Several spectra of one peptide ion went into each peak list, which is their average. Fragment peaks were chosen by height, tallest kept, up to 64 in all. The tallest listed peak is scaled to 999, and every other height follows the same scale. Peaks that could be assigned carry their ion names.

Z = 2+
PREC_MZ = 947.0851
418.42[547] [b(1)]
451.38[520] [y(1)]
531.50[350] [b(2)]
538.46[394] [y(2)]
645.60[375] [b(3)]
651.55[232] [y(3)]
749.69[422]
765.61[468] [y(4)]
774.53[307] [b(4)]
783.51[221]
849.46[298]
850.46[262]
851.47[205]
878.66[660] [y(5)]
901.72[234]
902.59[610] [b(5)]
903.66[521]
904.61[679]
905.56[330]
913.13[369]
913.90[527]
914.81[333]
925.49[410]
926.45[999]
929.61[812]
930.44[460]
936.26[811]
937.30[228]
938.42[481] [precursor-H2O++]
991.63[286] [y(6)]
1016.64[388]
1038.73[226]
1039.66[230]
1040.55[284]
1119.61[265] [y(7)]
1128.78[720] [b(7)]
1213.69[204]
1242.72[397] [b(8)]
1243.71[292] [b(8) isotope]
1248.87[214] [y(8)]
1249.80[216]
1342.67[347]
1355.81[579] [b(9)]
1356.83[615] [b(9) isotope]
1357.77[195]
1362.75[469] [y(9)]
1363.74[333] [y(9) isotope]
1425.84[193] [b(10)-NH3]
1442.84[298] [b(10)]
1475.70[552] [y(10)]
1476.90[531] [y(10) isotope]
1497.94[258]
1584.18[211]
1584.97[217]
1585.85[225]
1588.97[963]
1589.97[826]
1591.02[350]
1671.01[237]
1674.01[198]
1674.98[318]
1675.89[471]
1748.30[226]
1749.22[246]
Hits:
1. [iTRAQ8plex]-LLNEQILNLSK[iTRAQ8plex] [99%]
Modifications: an iTRAQ 8-plex tag on the N-terminus and an iTRAQ 8-plex tag on K11 | Calculated monoisotopic mass: 1892.1556 Da | Share of listed intensity explained: 42% | Order not shown by the fragments: none

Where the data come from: The sample under study is from Arabidopsis thaliana. Fragmentation | CID. Fragment tolerance: 0.5 m/z.